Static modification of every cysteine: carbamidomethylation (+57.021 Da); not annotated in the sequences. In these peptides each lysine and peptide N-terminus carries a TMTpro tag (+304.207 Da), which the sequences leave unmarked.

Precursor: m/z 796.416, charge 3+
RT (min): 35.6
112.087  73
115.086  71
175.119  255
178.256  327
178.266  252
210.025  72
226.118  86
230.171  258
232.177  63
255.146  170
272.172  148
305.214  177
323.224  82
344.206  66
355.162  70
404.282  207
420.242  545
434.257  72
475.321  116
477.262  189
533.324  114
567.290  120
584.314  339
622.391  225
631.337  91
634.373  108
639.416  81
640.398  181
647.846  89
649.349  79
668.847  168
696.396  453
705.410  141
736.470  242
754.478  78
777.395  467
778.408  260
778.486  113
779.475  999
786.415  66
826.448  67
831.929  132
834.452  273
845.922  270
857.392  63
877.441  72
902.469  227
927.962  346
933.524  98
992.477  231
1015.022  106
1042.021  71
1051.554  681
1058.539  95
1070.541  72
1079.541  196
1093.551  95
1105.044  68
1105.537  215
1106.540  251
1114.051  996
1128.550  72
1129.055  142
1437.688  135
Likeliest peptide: VETAEVCSRPQELPQSPR
Estimated probability: 99%
Close rivals: nothing close
Mods: only the fixed ones; Matched intensity: 42%; Bonds covered: 14 of 17; From protein: Ubiquitin carboxyl-terminal hydrolase MINDY-1 (Mindy1, Q76LS9); Neutral mass: 2386.226 Da; Order taken from the database: S8-R9, P10-Q11, P14-Q15
Identified fragments: 112.087 -> immonium R-NH3 | 175.119 -> y1 | 255.146 -> y2-NH3 | 272.172 -> y2 | 305.214 -> cleaved tag | 355.162 -> int PQE | 404.282 -> b1 | 533.324 -> b2 | 567.290 -> y5-NH3 | 584.314 -> y5 | 634.373 -> b3 | 647.846 -> y11^2+ | 668.847 -> b9^2+ | 705.410 -> b4 | 777.395 -> y13^2+ | 826.448 -> y7 | 834.452 -> b5 | 845.922 -> b12^2+ | 877.441 -> y15^2+ | 902.469 -> b13^2+ | 927.962 -> y16^2+ | 933.524 -> b6 | 992.477 -> y17^2+ | 1015.022 -> b15^2+ | 1051.554 -> y9 | 1058.539 -> b16^2+ | 1093.551 -> b7 | 1437.688 -> y12-NH3

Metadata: The sample was prepared from Mus musculus. The sample: material: heart. Enzymatic digestion was performed using trypsin. The peptide ions were fragmented by HCD; the mass spectrometer was Orbitrap Fusion Lumos.